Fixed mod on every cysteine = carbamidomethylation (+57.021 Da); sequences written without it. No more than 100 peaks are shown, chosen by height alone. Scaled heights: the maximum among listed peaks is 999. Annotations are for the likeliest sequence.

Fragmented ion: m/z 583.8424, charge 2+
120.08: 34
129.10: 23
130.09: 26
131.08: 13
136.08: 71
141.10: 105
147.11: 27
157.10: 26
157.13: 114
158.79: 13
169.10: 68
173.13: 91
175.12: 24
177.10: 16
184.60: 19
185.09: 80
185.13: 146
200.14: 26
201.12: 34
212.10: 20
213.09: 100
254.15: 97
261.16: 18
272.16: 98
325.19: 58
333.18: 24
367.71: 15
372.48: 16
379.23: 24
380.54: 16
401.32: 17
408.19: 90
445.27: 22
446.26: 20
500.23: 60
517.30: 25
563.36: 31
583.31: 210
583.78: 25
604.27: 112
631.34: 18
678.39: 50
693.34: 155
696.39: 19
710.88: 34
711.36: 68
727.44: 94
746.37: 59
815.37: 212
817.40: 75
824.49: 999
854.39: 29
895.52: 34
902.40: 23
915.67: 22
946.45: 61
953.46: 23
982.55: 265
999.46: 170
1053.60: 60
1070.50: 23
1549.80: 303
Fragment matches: 129.10: y1-H2O, 130.09: y1-NH3, 141.10: internal AP-CO, 147.11: y1, 157.13: a2, 169.10: internal AP, 185.13: b2, 254.15: b3-H2O, 272.16: b3, 325.19: b4-H2O, 333.18: y3, 379.23: internal APPL, 446.26: y4, 517.30: y5, 563.36: internal PPLALA, 727.44: y7, 824.49: y8, 895.52: y9, 982.55: y10, 1053.60: y11
Shortlist: {"LASAPPLALADK": "99%"}
PTMs: none
Molecular formula: C53H91N13O16
Explained intensity: 48%
Cleavages seen: 9 of 11
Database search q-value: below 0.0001
Neutral mass: 1165.670 Da
Order not shown by the fragments: P6-L7, A10-D11

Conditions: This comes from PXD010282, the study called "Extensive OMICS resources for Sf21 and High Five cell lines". The study covers Spodoptera frugiperda and Trichoplusia ni. Sample conditions: strain: High Five; material: cells; extract: tryptic peptides, high pH reversed-phase prefractionated; method: MaxQuant Andromeda peak list, HCD FTMS. enzyme=trypsin. These are deconvoluted peaks, so an ion of higher charge, the precursor included, can appear at its 1+ m/z.